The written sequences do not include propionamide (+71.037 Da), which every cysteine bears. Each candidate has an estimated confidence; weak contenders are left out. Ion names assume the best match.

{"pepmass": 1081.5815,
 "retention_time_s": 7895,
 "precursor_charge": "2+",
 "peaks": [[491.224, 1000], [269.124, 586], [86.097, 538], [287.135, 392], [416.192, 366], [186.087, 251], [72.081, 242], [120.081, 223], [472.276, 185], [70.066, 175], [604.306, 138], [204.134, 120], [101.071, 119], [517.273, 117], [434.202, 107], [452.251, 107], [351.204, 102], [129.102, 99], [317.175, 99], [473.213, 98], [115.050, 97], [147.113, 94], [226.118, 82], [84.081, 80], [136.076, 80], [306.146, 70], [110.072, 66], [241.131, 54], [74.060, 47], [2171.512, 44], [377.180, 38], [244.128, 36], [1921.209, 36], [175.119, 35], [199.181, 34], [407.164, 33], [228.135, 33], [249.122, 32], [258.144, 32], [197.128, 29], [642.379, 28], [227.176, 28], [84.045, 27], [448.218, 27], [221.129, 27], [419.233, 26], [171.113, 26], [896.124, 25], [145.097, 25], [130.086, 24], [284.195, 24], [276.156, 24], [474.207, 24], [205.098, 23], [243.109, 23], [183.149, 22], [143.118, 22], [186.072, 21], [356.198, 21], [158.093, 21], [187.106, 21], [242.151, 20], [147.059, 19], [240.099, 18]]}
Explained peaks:
147.11	y1 +K
204.13	y2 +G
351.20	y3 +F
452.25	y4 +T
115.05	b1 +[+43.0058]-A
186.09	b2 +A
287.14	b3 +T
434.20	b4 +F
491.22	b5 +G
604.31	b6 +L
129.10	y1-H2O
130.09	y1-NH3
187.11	y2-NH3
269.12	b3-H2O
416.19	b4-H2O
473.21	b5-H2O
158.09	a2
143.12	internal GL-CO
171.11	internal GL
199.18	internal LI-CO
205.10	internal FG
221.13	internal TF-CO
227.18	internal LI
249.12	internal TF
284.20	internal GLI
306.15	internal TFG
377.18	internal ATFG
72.08	immonium V
74.06	immonium T
84.08	immonium K-NH3
86.10	immonium L/I
110.07	immonium H
120.08	immonium F
Top hit: [+43.0058]-AATFGLILDDVSLTHLTFGK (90%)
Mods: carbamylation on the N-terminus
Precursor error: +3.0 ppm
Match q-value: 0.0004
Protein match: Prohibitin 1 (PHB1, P35232)
Neutral mass: 2161.148 Da

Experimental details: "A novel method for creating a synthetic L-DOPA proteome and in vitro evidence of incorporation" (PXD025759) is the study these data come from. Sample from Homo sapiens. Experimental condition: strain: SH-SY5Y; material: cell lysate tryptic digest (pooled, untreated cells); treatment: none (unconverted control digest); dose: none. Enzymatic digestion was performed using trypsin. Instrument = Q Exactive.